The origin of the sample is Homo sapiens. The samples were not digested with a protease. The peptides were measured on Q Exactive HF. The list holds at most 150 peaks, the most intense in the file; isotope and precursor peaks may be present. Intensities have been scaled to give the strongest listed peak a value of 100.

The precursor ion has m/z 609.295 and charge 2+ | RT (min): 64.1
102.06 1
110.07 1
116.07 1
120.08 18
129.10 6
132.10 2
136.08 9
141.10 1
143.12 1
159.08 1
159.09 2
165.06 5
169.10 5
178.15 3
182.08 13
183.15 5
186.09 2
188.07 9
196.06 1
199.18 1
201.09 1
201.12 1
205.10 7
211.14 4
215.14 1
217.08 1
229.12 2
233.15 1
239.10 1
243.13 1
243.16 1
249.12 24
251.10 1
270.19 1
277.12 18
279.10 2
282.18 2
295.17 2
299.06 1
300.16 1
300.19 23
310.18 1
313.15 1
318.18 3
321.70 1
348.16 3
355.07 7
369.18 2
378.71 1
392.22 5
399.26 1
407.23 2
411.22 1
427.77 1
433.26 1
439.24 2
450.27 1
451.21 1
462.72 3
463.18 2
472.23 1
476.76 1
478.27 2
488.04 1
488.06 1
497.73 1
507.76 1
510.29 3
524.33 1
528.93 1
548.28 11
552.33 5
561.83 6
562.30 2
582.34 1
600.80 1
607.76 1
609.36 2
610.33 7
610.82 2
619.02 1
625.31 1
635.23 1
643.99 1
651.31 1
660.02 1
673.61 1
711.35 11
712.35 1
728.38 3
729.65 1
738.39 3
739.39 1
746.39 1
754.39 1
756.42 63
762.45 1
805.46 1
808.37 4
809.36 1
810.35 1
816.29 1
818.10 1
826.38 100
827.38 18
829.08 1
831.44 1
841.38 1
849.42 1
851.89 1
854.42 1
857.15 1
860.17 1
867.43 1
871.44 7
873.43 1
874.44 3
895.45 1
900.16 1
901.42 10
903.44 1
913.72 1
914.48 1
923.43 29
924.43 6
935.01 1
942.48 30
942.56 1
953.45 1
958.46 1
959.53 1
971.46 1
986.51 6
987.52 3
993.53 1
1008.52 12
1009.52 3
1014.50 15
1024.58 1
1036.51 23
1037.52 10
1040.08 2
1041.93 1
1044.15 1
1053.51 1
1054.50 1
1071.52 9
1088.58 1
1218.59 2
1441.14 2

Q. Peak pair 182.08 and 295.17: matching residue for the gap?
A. gap=113.09; residue=leucine or isoleucine (L/I); residue mass=113.08

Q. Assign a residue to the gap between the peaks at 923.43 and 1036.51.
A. The residue matching the gap of 113.08 is leucine or isoleucine (L/I), residue mass 113.08.

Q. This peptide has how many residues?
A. It has 9 residues.

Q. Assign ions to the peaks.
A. 182.08 -> y1, 295.17 -> y2, 392.22 -> y3, 270.19 -> b2, 433.26 -> b3, 548.28 -> b4, 711.35 -> b5, 826.38 -> b6, 923.43 -> b7, 1036.51 -> b8, 808.37 -> b6-H2O, 1008.52 -> a8, 136.08 -> immonium Y, 712.35 -> b5 isotope, 809.36 -> b6-H2O isotope, 827.38 -> b6 isotope, 924.43 -> b7 isotope, 1009.52 -> a8 isotope, 1037.52 -> b8 isotope

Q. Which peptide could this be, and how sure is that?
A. RIYDYDPLY (99%)

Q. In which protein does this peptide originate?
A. DNA dC->dU-editing enzyme APOBEC-3A (APOBEC3A, P31941), residues 128 to 136; the same sequence is also encoded elsewhere (other genes: 1).

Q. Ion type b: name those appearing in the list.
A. b2, b3, b4, b5, b6, b7 and b8.

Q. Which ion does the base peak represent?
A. The peak at m/z 826.38 is the ion b6, which here means the first 6 residues (RIYDYD), charge 1+.